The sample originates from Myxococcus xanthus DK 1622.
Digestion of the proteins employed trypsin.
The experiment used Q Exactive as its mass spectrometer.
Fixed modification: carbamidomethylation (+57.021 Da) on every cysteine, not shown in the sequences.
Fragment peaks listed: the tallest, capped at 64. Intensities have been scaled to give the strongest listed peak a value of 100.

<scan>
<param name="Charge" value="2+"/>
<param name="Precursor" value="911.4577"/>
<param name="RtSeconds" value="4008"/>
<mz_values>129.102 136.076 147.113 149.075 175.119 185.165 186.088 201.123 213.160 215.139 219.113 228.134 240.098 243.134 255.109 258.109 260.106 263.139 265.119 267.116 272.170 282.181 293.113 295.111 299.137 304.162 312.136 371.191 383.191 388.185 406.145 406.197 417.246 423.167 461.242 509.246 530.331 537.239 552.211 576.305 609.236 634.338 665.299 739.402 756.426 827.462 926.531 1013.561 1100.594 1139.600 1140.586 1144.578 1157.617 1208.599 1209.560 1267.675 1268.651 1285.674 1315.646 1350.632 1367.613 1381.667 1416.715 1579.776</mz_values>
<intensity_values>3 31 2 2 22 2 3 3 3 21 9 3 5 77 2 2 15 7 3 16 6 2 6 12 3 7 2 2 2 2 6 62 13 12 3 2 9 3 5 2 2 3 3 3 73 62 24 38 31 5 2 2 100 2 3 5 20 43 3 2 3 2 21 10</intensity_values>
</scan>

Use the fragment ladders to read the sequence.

For the precursor at m/z 911.4577 in charge state 2+, the neutral mass is 1820.901 Da.

y ladder, starting at 19.018 for water plus a proton, read from the C-terminus:
y1 175.119: +156.101 = R
y2 304.162: +129.043 = E
y3 417.246: +113.084 = L/I
y4 530.331: +113.085 = L/I
y6 756.426: +226.095 = possibly E + P (order not shown)
y7 827.462: +71.036 = A
y8 926.531: +99.069 = V
y9 1013.561: +87.030 = S
y10 1100.594: +87.033 = S
y11 1157.617: +57.023 = G
y12 1285.674: +128.057 = Q
y13 1416.715: +131.041 = M
y14 1579.776: +163.061 = Y
From the last y ion up to MH+: 242.13 = possibly E + L/I, or K + N (order not shown)

The b-ion series, read from the N-terminus, with a start of 1.007 (one proton):
b2 243.134: +242.127 = possibly E + L/I, or K + N (order not shown)
b3 406.197: +163.063 = Y
b4 537.239: +131.042 = M
b5 665.299: +128.060 = Q

These singly charged ions give only part of the sequence: [242.127]YMQGSSVA[226.095]LLER. Each L may be isoleucine.

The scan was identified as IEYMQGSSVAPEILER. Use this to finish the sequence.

Gap 242.127 -> IE (242.127)
Gap 226.095 -> PE (226.095)
The whole peptide comes to 1820.898 Da, against 1820.901 measured.

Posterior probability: 99%
Annotation:
mz,ion
136.076,immonium Y
175.119,y1
186.088,internal-QG
215.139,a2
243.134,b2
260.106,internal-MQ
265.119,internal-EY-CO
267.116,internal-YM-CO
293.113,internal-EY
295.111,internal-YM
304.162,y2
388.185,b3-H2O
406.197,b3
417.246,y3
423.167,internal-YMQ
509.246,a4
530.331,y4
537.239,b4
552.211,internal-EYMQ
634.338,y12-H2O²⁺
665.299,b5
739.402,y6-NH3
756.426,y6
827.462,y7
926.531,y8
1013.561,y9
1100.594,y10
1139.600,y11-H2O
1140.586,y11-NH3
1157.617,y11
1267.675,y12-H2O
1268.651,y12-NH3
1285.674,y12
1416.715,y13
1579.776,y14